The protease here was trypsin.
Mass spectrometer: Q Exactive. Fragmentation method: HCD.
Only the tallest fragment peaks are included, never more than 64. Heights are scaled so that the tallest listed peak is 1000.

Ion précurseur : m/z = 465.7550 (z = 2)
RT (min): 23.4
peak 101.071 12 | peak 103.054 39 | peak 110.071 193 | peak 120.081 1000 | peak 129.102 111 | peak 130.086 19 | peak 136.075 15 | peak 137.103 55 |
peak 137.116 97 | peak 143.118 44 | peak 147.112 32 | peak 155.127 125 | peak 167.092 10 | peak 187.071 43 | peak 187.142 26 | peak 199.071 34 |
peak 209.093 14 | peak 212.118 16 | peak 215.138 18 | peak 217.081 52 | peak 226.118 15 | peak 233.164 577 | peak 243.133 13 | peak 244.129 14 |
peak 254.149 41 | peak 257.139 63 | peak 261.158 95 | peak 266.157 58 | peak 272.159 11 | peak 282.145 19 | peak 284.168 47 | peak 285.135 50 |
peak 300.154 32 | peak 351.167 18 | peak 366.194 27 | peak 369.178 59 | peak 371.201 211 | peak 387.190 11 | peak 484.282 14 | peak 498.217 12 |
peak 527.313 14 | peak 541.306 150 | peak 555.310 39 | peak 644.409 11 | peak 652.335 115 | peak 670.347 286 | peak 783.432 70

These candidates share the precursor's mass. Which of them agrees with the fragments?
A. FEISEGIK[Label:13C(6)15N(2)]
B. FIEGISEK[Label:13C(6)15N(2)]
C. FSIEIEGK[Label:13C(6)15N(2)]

Option: B; peptide: FIEGISEK[Label:13C(6)15N(2)]. Compare the matched b and y ions: 3 for A, 8 for B and 2 for C.

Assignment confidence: secure
Ions assigned: 120.081 (F immonium), 233.164 (a2), 670.347 (y6), 371.201 (y3), 541.306 (y5), 155.127 (y1), 652.335 (y6-H2O), 137.116 (y1-H2O), 261.158 (b2), 783.432 (y7), 266.157 (y2-H2O), 217.081 (int(SE)), 284.168 (y2), 187.071 (int(EG)), 199.071 (int(SE-H2O)), 300.154 (int(IEG)), 282.145 (int(IEG-H2O)), 215.138 (int(IE-CO)), 484.282 (y4), 243.133 (int(IE))